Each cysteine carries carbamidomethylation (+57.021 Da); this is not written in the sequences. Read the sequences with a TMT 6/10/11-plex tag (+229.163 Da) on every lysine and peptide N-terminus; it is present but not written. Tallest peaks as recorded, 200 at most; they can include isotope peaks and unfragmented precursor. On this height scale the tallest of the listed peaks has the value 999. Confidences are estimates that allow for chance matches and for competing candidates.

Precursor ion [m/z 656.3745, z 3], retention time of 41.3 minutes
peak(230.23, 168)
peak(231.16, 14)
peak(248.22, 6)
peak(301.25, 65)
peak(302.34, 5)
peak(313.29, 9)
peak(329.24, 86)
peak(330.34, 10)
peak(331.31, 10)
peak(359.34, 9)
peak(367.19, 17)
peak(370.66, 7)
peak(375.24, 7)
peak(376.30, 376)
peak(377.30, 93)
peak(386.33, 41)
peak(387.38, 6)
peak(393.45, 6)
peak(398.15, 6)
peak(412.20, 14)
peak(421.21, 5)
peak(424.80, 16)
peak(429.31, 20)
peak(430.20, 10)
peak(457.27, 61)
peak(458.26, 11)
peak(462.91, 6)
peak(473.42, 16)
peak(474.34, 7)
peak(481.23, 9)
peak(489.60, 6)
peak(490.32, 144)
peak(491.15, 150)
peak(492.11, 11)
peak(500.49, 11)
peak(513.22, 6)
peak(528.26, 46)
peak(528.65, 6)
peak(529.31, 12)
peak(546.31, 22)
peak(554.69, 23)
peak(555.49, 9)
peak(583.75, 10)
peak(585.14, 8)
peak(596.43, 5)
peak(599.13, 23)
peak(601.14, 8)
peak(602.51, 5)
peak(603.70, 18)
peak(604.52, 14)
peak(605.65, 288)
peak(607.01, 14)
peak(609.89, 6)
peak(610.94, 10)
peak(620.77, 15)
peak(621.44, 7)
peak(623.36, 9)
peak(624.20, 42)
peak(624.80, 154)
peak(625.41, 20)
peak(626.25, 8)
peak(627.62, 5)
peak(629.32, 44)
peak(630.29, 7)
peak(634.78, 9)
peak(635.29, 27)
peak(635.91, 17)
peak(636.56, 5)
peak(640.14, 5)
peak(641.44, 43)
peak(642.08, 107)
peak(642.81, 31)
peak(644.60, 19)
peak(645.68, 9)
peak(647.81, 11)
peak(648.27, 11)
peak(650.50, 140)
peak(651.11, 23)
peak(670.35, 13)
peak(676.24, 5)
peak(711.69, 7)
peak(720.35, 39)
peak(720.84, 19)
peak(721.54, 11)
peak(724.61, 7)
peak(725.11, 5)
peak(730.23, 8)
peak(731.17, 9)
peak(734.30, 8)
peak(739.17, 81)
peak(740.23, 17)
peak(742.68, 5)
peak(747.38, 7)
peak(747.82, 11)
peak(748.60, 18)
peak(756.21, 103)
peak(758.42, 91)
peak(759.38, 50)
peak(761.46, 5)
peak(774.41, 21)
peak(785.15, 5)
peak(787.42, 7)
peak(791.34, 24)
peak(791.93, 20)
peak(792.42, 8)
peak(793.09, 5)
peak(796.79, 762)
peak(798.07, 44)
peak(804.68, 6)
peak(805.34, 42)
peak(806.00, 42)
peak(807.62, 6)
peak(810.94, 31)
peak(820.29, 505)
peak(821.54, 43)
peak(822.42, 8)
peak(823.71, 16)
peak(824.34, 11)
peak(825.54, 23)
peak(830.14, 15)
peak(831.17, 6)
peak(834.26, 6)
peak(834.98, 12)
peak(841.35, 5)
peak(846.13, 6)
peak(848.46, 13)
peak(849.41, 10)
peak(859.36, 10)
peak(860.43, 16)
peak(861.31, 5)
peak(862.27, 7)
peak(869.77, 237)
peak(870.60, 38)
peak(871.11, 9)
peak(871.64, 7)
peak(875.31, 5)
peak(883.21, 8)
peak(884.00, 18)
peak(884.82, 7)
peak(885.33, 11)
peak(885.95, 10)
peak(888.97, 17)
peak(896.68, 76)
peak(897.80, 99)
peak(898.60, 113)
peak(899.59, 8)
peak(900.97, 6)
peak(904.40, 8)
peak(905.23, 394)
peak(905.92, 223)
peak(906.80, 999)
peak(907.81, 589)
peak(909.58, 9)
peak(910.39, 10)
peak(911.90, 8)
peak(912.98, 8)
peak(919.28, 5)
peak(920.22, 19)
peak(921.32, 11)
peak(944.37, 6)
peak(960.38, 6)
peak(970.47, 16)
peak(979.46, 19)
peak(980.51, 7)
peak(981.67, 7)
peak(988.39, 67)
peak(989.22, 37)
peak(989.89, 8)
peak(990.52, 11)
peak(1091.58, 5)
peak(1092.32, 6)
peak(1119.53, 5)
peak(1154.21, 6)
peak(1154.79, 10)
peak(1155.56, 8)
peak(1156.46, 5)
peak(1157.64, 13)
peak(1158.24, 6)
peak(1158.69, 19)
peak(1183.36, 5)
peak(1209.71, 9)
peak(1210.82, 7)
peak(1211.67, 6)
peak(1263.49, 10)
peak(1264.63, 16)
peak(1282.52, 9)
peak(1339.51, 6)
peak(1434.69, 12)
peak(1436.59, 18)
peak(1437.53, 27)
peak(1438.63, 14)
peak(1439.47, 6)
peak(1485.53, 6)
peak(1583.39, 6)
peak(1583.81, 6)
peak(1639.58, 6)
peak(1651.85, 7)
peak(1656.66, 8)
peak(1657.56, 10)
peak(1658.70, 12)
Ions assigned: y1 376.30, y2 491.15, y4++ 490.32, y6++ 605.65, y8++ 720.35, y9++ 756.21, y10++ 791.34, y11++ 820.29, b1 329.24, b2 386.33, b3 457.27, b4 528.26, b5 629.32, b6 758.42, b8 988.39, b10++ 739.17, b11++ 796.79, y11-H2O++ 810.94, a1 301.25, a3 429.31, prec-H2O+++ 650.50, y1 isotope 377.30, b2 isotope 387.38, b3 isotope 458.26, y2 isotope 492.11, b5 isotope 630.29, b6 isotope 759.38, b8 isotope 989.22
Peptide call: VGAATETEMKDK
Chance of being right: 99%
Alternative assignments: n/a
Mods: only the fixed ones; Mass error: +0.2 ppm; Cleavages seen: 9 of 11; Precursor neutral mass: 1966.102 Da; Order not shown by the fragments: T7-E8, M9-K10

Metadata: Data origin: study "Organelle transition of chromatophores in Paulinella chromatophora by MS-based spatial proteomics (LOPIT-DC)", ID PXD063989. Species: Paulinella chromatophora. Proteins were subjected to digestion with trypsin. Run on Orbitrap Fusion Lumos, fragmented with CID. The fragment scans are low resolution (about ±0.5 m/z).